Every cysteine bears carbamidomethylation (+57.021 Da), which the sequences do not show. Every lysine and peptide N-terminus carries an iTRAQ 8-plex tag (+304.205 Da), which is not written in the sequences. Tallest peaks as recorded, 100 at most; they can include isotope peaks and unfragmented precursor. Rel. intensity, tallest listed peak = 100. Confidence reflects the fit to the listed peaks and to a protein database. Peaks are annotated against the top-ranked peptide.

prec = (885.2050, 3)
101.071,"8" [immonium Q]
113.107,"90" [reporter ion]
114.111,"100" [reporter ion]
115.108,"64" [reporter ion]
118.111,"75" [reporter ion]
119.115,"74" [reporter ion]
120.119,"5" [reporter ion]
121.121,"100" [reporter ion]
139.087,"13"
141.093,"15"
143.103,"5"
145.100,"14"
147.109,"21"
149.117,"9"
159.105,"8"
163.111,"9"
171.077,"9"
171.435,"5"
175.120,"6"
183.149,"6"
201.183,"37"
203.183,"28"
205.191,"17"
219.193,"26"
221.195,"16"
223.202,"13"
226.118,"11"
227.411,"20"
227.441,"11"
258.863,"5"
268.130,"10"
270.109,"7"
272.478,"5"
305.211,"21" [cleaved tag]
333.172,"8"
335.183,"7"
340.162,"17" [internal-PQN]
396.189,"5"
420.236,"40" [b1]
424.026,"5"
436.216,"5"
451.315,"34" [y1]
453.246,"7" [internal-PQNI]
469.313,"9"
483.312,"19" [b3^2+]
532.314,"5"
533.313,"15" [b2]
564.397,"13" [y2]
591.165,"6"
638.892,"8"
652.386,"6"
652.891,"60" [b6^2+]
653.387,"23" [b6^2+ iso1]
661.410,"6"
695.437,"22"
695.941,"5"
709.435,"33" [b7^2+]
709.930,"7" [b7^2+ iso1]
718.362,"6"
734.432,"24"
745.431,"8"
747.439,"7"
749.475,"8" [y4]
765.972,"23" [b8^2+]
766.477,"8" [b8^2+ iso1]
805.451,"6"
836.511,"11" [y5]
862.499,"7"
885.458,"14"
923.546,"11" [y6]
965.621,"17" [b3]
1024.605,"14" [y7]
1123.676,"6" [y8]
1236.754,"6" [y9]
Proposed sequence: DLKPQNILVTSSGQIK
Match confidence: almost certain, 99%
Bond coverage: 12 of 15
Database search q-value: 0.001
From protein: Cyclin-dependent kinase 4 (CDK6, A0A452E8F3)
Protein positions: 145-160

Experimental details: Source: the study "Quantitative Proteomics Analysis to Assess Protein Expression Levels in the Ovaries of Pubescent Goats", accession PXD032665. Biological source: Capra hircus. The sample: strain: Anhui white goat; material: ovary; itraq mix: prepubertal and pubertal ovaries. Digestion of the proteins employed trypsin. These spectra were measured on Q Exactive HF.